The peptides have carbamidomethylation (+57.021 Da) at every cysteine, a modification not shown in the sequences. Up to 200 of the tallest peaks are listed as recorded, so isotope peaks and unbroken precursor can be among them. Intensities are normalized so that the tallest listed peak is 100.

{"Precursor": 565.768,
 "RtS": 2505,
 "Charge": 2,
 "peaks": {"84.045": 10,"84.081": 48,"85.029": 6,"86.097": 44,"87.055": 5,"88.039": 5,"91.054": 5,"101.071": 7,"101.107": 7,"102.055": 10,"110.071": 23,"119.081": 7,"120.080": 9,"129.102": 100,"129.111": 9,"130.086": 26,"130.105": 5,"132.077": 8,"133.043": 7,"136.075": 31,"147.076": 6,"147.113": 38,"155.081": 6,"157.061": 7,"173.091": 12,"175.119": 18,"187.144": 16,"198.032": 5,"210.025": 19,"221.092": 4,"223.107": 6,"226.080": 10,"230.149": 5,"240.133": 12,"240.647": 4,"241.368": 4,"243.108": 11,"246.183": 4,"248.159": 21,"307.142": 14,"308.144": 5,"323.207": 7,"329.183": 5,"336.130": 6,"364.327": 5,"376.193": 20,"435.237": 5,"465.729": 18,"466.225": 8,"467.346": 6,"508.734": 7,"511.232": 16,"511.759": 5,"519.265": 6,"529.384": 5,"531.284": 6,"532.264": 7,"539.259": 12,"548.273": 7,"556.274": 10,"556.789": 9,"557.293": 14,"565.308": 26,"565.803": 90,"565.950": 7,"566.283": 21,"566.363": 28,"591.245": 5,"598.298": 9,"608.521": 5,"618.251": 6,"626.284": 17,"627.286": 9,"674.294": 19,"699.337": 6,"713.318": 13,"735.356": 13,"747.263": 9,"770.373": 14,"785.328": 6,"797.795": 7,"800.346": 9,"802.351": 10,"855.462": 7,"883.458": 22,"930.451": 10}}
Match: AEKQYGFCK
ID confidence: 0.99
Modifications: only the fixed ones; Chemical formula: C50H75N13O15S; Calculated mass: 1129.5226 Da; Explained intensity: 36%; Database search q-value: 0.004; Precursor neutral mass: 1129.521 Da; Termini: one end was not made by the enzyme
Fragment matches: 84.045: imm E-H2O, 84.081: imm K-NH3, 101.071: imm Q, 101.107: imm K, 102.055: imm E, 120.080: imm F, 129.102: y1-H2O, 130.086: y1-NH3, 130.105: y1-H2O M+1, 133.043: imm C(cam), 136.075: imm Y, 147.113: y1, 173.091: a2, 307.142: y2, 308.144: y2 M+1, 329.183: b3, 465.729: y7²⁺, 511.232: y4, 674.294: y5, 785.328: y6-NH3, 802.351: y6, 930.451: y7

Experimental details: Organisms in this study: Homo sapiens and Mus musculus. Proteins were digested with trypsin. Which instrument? Q Exactive.